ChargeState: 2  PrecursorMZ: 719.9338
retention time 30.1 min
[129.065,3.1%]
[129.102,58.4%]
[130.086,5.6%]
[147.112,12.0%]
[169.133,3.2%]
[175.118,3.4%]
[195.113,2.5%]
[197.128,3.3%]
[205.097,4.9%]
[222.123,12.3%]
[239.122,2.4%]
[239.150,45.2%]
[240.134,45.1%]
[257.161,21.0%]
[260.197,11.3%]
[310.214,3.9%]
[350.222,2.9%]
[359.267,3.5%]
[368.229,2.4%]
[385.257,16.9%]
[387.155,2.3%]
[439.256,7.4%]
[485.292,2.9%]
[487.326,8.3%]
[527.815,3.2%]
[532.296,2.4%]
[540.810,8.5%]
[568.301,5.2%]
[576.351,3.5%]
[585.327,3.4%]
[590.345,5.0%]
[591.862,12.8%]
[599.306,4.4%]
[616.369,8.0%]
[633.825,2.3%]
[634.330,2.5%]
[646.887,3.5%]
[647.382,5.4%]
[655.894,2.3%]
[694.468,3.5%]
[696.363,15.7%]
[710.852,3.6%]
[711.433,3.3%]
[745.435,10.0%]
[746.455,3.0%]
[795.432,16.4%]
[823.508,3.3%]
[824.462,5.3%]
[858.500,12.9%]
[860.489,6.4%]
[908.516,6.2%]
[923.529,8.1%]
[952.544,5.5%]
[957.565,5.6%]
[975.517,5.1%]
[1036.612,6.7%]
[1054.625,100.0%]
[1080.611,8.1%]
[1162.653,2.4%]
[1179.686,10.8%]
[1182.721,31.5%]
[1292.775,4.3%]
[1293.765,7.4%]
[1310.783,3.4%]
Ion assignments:
147.112,y(1) +K
260.197,y(2) +I
359.267,y(3) +V
487.326,y(4) +Q
616.369,y(5) +E
858.500,y(7) +LE
957.565,y(8) +V
1054.625,y(9) +P
527.815,y(9)^2+
1182.721,y(10) +K
591.862,y(10)^2+
1310.783,y(11) +Q
655.894,y(11)^2+
257.161,b(2) +KQ
385.257,b(3) +K
694.468,b(6) +PVL
823.508,b(7) +E
952.544,b(8) +E
1080.611,b(9) +Q
540.810,b(9)^2+
1179.686,b(10) +V
590.345,b(10)^2+
1292.775,b(11) +I
646.887,b(11)^2+
129.102,y(1)-H2O
130.086,y(1)-NH3
1036.612,y(9)-H2O
1293.765,y(11)-NH3
647.382,y(11)-NH3^2+
239.150,b(2)-H2O
240.134,b(2)-NH3
368.229,b(3)-NH3
532.296,b(9)-NH3^2+
1162.653,b(10)-NH3
711.433,p-NH3^2+
169.133,int. PV-CO
197.128,int. PV
310.214,int. PVL
387.155,int. EEQ
439.256,int. PVLE
568.301,int. PVLEE
696.363,int. PVLEEQ
Peptide candidates:
* KQKPVLEEQVIK (prob. 0.99)
Chemical formula: C65H115N17O19; Calculated mass: 1437.8555 Da; Intensity explained: 82%; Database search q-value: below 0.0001; From protein: Kinectin (KTN1, Q86UP2); Protein's organism: Homo sapiens; Observed mass: 1437.853 Da; Stretches of unproven order: none

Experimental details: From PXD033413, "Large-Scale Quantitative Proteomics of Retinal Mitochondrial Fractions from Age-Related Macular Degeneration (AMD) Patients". Material from Homo sapiens was analysed. Sample details: material: retinal pigment epithelium, organelle-enriched fraction; clinical group: early AMD (Minnesota Grading System stage 2). The protease here was trypsin. These spectra were measured on Orbitrap Fusion Lumos.